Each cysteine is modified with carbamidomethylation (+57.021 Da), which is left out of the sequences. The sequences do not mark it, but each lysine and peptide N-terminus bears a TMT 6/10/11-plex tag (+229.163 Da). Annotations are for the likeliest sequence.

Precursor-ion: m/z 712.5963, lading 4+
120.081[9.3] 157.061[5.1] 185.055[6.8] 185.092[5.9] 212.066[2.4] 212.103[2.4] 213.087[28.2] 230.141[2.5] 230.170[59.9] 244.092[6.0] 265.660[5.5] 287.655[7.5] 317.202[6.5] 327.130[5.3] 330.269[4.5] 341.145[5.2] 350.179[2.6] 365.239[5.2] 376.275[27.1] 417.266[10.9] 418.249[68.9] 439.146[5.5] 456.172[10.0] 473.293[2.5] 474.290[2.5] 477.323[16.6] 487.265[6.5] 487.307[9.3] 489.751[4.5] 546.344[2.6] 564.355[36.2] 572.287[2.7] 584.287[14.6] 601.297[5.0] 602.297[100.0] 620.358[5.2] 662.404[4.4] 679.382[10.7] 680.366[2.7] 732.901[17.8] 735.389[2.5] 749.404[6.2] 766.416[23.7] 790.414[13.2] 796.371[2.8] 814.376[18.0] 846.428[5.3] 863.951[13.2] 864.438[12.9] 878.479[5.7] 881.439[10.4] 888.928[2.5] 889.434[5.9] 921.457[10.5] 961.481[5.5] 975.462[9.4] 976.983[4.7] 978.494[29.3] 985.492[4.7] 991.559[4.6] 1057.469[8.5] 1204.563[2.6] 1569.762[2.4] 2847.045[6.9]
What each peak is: {"y1 +K": 376.275, "y2 +T": 477.323, "y3 +S": 564.355, "y4 +D": 679.382, "y5 +S": 766.416, "y6 +D": 881.439, "y7 +P": 978.494, "y7++": 489.751, "y9++ +KE": 732.901, "y10++ +D": 790.414, "y11++ +F": 863.951, "y12++ +D": 921.457, "y13++ +Q": 985.492, "b1 +S": 317.202, "y3-H2O": 546.344, "y13-NH3++": 976.983, "b4-CH4SO": 602.297, "b6-CH4SO": 814.376, "b8-CH4SO": 1057.469, "int. PDQ": 341.145, "int. DPDQ": 456.172, "int. FDK": 620.358, "int. DFDK": 735.389, "int. FDKE": 749.404, "imm(F)": 120.081, "cleaved tag": 230.170}
Putative peptide: SM[+15.9949]SDPDQDFDKEPDSDSTK, very likely, 90%
Modifications: oxidation on M2
Formula: C110[13C]12H190N25[15N]3O47S
Theoretical neutral mass: 2846.3372 Da
Explained intensity: 61%
Bond coverage: 13 of 18
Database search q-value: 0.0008

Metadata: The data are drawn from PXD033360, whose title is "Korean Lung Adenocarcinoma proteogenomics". Species sampled: Homo sapiens. The sample: material: lung tissue; clinical group: never-smoker lung adenocarcinoma without EGFR or ALK alteration; extract: tryptic peptides, high-pH reversed-phase fraction, global proteome; fraction: 8. Cleavage enzyme: trypsin. Fragmentation was carried out by HCD, with Q Exactive as the instrument.